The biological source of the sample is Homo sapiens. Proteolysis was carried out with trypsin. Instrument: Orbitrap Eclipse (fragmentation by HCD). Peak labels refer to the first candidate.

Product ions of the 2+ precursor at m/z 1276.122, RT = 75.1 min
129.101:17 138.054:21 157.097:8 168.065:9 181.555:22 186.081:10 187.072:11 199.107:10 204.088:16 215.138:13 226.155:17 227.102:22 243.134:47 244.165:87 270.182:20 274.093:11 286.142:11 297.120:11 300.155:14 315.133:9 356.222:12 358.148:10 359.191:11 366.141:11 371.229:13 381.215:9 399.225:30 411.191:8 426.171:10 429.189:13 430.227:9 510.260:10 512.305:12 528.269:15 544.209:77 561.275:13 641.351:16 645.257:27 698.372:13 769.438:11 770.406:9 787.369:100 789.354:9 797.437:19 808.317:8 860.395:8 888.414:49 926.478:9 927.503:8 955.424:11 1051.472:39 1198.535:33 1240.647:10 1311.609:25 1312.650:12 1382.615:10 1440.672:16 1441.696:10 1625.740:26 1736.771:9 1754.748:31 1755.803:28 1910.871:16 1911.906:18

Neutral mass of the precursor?
Neutral mass = 2 × (m/z − 1.00728) = 2550.229 Da.

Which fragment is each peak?
787.369 y7
244.165 y2
544.209 internal PEMAD
888.414 y8
243.134 internal LE
1051.472 y9
1198.535 y10
399.225 b4
1625.740 y14
1311.609 y11
227.102 internal PE
270.182 b3
797.437 b8
129.101 a2
226.155 y2-H2O
1440.672 y12
641.351 b6
1910.871 y17
300.155 internal LEG
371.229 a4
561.275 y5
698.372 b7
215.138 internal LE-CO
512.305 b5
359.191 y3
187.072 internal EG
769.438 a8
199.107 internal TP
926.478 b9
381.215 b4-H2O
1736.771 y15-H2O
430.227 y4
157.097 b2

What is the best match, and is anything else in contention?
GVLELEGVEGQELFYTPEMADPK, high

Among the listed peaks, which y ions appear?
y2, y3, y4, y5, y7, y8, y9, y10, y11, y12, y14 and y17.

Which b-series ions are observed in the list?
b2, b3, b4, b5, b6, b7, b8 and b9.

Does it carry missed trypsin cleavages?
No.

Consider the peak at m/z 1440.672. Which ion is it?
m/z 1440.672 is labelled y12, which refers to the last 12 residues (ELFYTPEMADPK), charge 1+.